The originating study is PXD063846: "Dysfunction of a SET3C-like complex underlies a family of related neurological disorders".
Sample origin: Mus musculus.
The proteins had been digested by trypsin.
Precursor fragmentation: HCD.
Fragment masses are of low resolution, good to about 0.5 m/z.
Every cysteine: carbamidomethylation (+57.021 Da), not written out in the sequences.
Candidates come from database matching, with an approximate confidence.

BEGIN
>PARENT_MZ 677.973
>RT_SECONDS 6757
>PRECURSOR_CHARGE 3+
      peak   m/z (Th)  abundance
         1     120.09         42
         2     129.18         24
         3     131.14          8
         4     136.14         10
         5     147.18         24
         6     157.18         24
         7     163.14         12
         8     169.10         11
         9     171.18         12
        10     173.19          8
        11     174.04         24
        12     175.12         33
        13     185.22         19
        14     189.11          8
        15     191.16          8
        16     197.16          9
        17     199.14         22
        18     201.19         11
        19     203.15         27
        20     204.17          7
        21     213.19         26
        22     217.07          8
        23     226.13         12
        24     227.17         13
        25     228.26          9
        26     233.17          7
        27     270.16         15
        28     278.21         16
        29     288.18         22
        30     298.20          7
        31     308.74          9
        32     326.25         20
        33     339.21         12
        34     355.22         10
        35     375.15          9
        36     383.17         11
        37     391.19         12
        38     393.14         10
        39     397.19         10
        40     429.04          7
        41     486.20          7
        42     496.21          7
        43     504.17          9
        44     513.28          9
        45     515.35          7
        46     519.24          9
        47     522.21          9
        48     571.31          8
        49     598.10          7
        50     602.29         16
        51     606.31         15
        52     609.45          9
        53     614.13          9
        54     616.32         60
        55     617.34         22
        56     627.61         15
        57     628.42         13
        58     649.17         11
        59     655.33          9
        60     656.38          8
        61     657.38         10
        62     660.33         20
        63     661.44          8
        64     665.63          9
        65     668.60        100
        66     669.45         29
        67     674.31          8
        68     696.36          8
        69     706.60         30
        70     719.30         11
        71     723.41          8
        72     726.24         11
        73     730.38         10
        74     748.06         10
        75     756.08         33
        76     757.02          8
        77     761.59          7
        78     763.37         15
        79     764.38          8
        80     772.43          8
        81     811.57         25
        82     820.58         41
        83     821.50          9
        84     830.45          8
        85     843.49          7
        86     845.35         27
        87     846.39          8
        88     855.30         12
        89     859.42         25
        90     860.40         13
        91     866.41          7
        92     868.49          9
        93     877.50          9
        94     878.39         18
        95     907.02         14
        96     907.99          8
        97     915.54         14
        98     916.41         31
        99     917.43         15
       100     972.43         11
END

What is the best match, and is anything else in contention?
{"SDW(+3.99)EVKEEM(+15.99)DFPQLMK": "90%"}

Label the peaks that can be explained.
147.18 [y1]; 278.21 [y2]; 391.19 [y3]; 519.24 [y4]; 616.32 [y5]; 763.37 [y6]; 513.28 [y8++]; 706.60 [y11++]; 756.08 [y12++]; 820.58 [y13++]; 915.54 [y14++]; 203.15 [b2]; 393.14 [b3]; 522.21 [b4]; 175.12 [a2]; 375.15 [b3-H2O or b6++]; 878.39 [y7 or b7]; 120.09 [imm F]; 617.34 [y5 iso1]; 764.38 [y6 iso1]

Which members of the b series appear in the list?
b2, b3 and b4.

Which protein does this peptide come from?
Eukaryotic translation initiation factor 3 subunit D (Eif3d, O70194), residues 166 to 181.

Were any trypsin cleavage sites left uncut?
Cleavage did not occur after K6; the total is 1.

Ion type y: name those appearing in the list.
y1, y2, y3, y4, y5, y6, y8, y11, y12, y13 and y14.